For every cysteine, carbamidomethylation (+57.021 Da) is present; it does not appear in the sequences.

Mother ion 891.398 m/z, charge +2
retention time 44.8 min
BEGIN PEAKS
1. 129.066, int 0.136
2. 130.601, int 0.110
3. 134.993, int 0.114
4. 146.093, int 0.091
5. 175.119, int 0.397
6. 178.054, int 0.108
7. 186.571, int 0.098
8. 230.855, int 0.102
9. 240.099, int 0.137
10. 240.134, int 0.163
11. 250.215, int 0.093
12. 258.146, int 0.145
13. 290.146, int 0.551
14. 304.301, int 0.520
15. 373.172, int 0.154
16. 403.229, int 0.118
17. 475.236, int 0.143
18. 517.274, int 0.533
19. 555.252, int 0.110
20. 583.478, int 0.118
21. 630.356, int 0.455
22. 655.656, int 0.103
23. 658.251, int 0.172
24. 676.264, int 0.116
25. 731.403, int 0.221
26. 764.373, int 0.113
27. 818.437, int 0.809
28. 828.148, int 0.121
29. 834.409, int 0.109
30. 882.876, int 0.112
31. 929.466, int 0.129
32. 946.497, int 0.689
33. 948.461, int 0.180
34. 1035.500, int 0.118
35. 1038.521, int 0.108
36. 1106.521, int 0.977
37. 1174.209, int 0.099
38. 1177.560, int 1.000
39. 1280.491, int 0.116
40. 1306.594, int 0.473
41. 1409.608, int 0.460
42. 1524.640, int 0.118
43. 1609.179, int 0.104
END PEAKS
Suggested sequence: SLDCEACQSTLNIDR
Conf.: 99%
PTMs: only the fixed ones; Theoretical neutral mass: 1780.7720 Da; Observed mass: 1780.781 Da; Order taken from the database: S1-C4
Explained peaks:
BEGIN PEAKS
1. 129.066, int 0.136 [?]
2. 130.601, int 0.110 [?]
3. 134.993, int 0.114 [?]
4. 146.093, int 0.091 [?]
5. 175.119, int 0.397 [y1]
6. 178.054, int 0.108 [?]
7. 186.571, int 0.098 [?]
8. 230.855, int 0.102 [?]
9. 240.099, int 0.137 [?]
10. 240.134, int 0.163 [?]
11. 250.215, int 0.093 [?]
12. 258.146, int 0.145 [?]
13. 290.146, int 0.551 [y2]
14. 304.301, int 0.520 [?]
15. 373.172, int 0.154 [?]
16. 403.229, int 0.118 [y3]
17. 475.236, int 0.143 [?]
18. 517.274, int 0.533 [y4]
19. 555.252, int 0.110 [?]
20. 583.478, int 0.118 [?]
21. 630.356, int 0.455 [y5]
22. 655.656, int 0.103 [?]
23. 658.251, int 0.172 [b6-H2O]
24. 676.264, int 0.116 [b6]
25. 731.403, int 0.221 [y6]
26. 764.373, int 0.113 [?]
27. 818.437, int 0.809 [y7]
28. 828.148, int 0.121 [?]
29. 834.409, int 0.109 [?]
30. 882.876, int 0.112 [prec-NH3 2+]
31. 929.466, int 0.129 [y8-NH3]
32. 946.497, int 0.689 [y8]
33. 948.461, int 0.180 [?]
34. 1035.500, int 0.118 [?]
35. 1038.521, int 0.108 [?]
36. 1106.521, int 0.977 [y9]
37. 1174.209, int 0.099 [?]
38. 1177.560, int 1.000 [y10]
39. 1280.491, int 0.116 [?]
40. 1306.594, int 0.473 [y11]
41. 1409.608, int 0.460 [?]
42. 1524.640, int 0.118 [?]
43. 1609.179, int 0.104 [?]
END PEAKS

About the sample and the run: In terms of species, the sample is from Homo sapiens. Experimental condition: strain: U2OS; material: cells; method: Q Exactive HF; fraction: F1. Ions fragmented via HCD.